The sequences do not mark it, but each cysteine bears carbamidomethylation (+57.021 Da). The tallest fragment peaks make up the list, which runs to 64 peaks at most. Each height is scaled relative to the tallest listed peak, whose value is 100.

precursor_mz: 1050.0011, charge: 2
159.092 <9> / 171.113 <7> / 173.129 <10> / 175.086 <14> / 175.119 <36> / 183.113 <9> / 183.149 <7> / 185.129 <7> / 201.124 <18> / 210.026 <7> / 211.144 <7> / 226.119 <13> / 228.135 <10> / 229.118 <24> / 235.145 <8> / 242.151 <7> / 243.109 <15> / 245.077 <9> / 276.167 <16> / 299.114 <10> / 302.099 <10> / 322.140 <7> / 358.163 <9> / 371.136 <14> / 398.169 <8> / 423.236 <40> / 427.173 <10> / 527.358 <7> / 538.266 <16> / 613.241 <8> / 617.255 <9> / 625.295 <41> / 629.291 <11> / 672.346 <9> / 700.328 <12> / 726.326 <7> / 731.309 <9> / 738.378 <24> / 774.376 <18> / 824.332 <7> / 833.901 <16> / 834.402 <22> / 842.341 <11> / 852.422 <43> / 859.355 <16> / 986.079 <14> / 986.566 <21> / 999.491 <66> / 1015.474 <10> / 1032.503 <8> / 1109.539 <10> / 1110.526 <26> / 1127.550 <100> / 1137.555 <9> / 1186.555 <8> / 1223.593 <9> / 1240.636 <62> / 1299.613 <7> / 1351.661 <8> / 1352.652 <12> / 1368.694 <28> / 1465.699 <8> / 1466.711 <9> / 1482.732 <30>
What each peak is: 159.092: W immonium, 175.119: y1, 201.124: a2, 228.135: internal NL, 229.118: b2, 242.151: internal QI, 243.109: internal NQ, 245.077: internal DE, 276.167: y2, 302.099: internal DEG, 358.163: b3, 423.236: y3, 538.266: y4, 617.255: b5, 625.295: y5, 738.378: y6, 833.901: y13-H2O^2+, 834.402: y13-H2O^2+ isotope, 842.341: b7-NH3, 852.422: y7, 859.355: b7, 999.491: y8, 1109.539: y9-H2O, 1110.526: y9-NH3, 1127.550: y9, 1240.636: y10, 1351.661: y11-NH3, 1368.694: y11, 1465.699: y12-NH3, 1466.711: y12-NH3 isotope, 1482.732: y12
Hits:
1) LDEGW[Oxidation]NQIQFNLSDFTR (0.75)

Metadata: The peptides result from digestion with trypsin. The instrument in this experiment was Q Exactive.